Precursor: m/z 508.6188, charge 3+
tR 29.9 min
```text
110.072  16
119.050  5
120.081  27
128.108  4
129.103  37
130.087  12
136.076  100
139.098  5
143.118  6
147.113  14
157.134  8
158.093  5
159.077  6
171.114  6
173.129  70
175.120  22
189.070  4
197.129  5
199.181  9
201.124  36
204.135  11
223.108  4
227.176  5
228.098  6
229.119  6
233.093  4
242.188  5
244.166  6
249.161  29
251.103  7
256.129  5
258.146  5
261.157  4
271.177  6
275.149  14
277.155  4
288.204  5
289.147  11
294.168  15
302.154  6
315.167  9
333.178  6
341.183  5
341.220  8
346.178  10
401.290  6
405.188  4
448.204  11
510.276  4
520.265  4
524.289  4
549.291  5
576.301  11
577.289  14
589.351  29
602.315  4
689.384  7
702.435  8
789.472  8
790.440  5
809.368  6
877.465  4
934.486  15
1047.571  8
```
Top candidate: IYSILGSTLKDEGK (99%)
Modified residues: none | Chemical formula: C68H114N16O23 | Bonds covered: 11 of 13 | Residues whose order the peaks leave open: I1-Y2, S3-I4
Identified fragments: 136.076 is imm. Y, 129.103 is y1-H2O, 249.161 is a2, 934.486 is y9, 147.113 is y1, 130.087 is y1-NH3, 576.301 is y5, 204.135 is y2, 448.204 is y4, 346.178 is b3-H2O, 315.167 is y3-H2O, 1047.571 is y10, 689.384 is y6, 333.178 is y3, 790.440 is y7, 258.146 is internal LGS, 524.289 is y10 2+, 877.465 is y8, 277.155 is b2

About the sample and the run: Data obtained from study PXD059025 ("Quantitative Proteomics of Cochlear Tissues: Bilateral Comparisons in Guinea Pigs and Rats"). The study's record names Rattus norvegicus and Cavia porcellus. The sample: run type: fraction series; material: cochlea (whole tissue); health: healthy; extract: SDS-PAGE in-gel trypsin digest; fraction: gel slice 4. The proteins underwent trypsin digestion. The spectra come from Q Exactive, and fragmentation was by HCD.